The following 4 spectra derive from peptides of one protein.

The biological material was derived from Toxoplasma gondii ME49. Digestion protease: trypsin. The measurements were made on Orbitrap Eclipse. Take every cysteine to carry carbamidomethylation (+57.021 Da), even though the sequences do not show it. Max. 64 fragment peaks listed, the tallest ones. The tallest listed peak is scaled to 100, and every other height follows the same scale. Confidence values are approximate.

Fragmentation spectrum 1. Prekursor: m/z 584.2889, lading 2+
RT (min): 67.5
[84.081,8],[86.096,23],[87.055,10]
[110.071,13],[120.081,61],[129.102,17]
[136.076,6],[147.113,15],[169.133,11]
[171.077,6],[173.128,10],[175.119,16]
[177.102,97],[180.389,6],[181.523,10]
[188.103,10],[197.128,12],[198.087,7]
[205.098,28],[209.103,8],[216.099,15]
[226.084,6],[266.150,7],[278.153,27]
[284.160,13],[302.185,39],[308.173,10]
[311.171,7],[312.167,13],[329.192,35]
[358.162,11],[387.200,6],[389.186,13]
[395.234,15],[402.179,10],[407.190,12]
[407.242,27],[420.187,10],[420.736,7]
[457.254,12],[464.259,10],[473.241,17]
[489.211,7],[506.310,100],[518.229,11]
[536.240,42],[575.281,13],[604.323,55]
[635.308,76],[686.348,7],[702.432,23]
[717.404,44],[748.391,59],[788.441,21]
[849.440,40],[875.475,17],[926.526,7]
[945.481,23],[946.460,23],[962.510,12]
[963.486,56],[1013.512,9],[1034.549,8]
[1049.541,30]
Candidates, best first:
#1 GFNTLVEEMK [0.99]
Assignments:
84.08 imm K-NH3
86.10 imm L/I
87.06 imm N
120.08 imm F
129.10 y1-H2O
147.11 y1
177.10 a2
188.10 int. NT-CO
198.09 int. NT-H2O
205.10 b2
216.10 int. NT
278.15 y2
358.16 int. VEE
389.19 y3-H2O
402.18 b4-H2O
420.19 b4
473.24 y8-H2O++
518.23 y4-H2O
536.24 y4
575.28 precursor-H2O++
635.31 y5
748.39 y6
849.44 y7
946.46 y8-NH3
963.49 y8
Probably co-isolated: HAVVVPVSSSALFQPGR (3+, m/z 584.33): y1 175.12, b2 209.10, b3 308.17, y3 329.19, b4 407.24, y4 457.25, b5 506.31, y5 604.32, b7 702.43, y6 717.40, y7 788.44, y8 875.48, y9 962.51, y10 1049.54

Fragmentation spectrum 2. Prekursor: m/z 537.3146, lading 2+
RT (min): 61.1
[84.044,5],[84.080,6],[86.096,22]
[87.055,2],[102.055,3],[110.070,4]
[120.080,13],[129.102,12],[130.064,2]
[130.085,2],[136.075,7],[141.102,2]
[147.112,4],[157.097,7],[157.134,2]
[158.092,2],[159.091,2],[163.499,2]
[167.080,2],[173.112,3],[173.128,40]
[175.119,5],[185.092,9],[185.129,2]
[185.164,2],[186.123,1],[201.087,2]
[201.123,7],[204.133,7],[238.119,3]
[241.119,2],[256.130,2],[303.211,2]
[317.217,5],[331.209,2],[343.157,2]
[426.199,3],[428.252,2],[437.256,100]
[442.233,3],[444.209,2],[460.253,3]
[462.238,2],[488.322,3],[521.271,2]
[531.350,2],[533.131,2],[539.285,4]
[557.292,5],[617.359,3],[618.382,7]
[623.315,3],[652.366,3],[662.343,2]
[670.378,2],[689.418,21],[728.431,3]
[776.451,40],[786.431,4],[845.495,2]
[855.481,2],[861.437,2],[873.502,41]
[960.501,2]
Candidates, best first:
#1 SLPSASTILGK [0.99]
Assignments:
84.08 imm K-NH3
86.10 imm L/I
129.10 y1-H2O
130.09 y1-NH3
147.11 y1
157.10 int. PS-CO
167.08 int. PS-H2O
173.13 a2
185.09 int. PS
186.12 y2-H2O
201.12 b2
204.13 y2
238.12 int. PSA-H2O
256.13 int. PSA
317.22 y3
428.25 y9-H2O++
437.26 y9++
444.21 int. PSAST
531.35 y5
557.29 int. PSASTI
618.38 y6
689.42 y7
776.45 y8
873.50 y9

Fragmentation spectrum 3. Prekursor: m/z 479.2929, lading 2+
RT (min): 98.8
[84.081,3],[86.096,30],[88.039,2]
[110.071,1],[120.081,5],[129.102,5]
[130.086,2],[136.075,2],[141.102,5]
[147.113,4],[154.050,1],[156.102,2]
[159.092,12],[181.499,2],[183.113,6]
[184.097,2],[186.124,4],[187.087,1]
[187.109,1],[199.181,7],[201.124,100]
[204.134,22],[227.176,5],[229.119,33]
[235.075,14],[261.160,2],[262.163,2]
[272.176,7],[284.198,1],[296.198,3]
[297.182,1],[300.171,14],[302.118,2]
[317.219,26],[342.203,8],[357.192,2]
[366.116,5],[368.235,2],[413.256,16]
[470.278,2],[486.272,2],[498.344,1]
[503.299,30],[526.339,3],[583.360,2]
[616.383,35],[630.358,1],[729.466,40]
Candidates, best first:
#1 DLLLWLGK [0.99]
Assignments:
84.08 imm K-NH3
86.10 imm L/I
88.04 a1
129.10 y1-H2O
130.09 y1-NH3
147.11 y1
159.09 imm W
186.12 y2-H2O
187.11 y2-NH3
199.18 int. LL-CO
201.12 a2
204.13 y2
227.18 int. LL
229.12 b2
272.18 int. LW-CO
300.17 int. LW
317.22 y3
342.20 b3
357.19 int. WLG
413.26 int. LLW
470.28 int. LWLG
486.27 y4-NH3
503.30 y4
526.34 int. LLLW
616.38 y5
729.47 y6

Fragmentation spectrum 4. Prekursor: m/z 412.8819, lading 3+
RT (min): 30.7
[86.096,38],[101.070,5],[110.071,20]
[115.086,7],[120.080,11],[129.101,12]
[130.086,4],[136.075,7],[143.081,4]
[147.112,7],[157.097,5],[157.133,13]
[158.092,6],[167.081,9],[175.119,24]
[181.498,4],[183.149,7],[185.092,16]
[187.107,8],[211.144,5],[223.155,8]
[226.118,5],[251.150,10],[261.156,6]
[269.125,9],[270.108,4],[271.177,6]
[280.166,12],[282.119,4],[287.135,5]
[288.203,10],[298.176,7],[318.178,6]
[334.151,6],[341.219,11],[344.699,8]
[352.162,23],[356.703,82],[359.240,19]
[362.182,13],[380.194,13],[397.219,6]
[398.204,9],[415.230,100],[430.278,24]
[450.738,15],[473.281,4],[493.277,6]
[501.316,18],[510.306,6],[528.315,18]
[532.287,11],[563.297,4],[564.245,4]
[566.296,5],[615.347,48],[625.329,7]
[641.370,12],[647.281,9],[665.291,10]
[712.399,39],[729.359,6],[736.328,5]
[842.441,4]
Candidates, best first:
#1 DVHPDTAAAALR [0.99]
Assignments:
86.10 imm L/I
110.07 imm H
158.09 y1-NH3
175.12 y1
187.11 a2
271.18 y2-NH3
288.20 y2
334.15 b3-H2O
352.16 b3
359.24 y3
430.28 y4
501.32 y5
564.25 b5
647.28 b6-H2O
665.29 b6
736.33 b7
Probably co-isolated: IPSLPGNK (2+, m/z 413.25): y1 147.11, b2 211.14, y2 261.16, b3 298.18, y3 318.18, y4 415.23, y5 528.32, y6 615.35, y7 712.40

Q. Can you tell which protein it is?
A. Transmembrane protein (TGME49_288840, S8EZT3).

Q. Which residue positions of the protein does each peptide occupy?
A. SLPSASTILGK (298-308), DLLLWLGK (455-462), GFNTLVEEMK (567-576), DVHPDTAAAALR (581-592).

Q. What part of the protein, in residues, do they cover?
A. The peptides cover 41 of the 648 residues, i.e. 6%.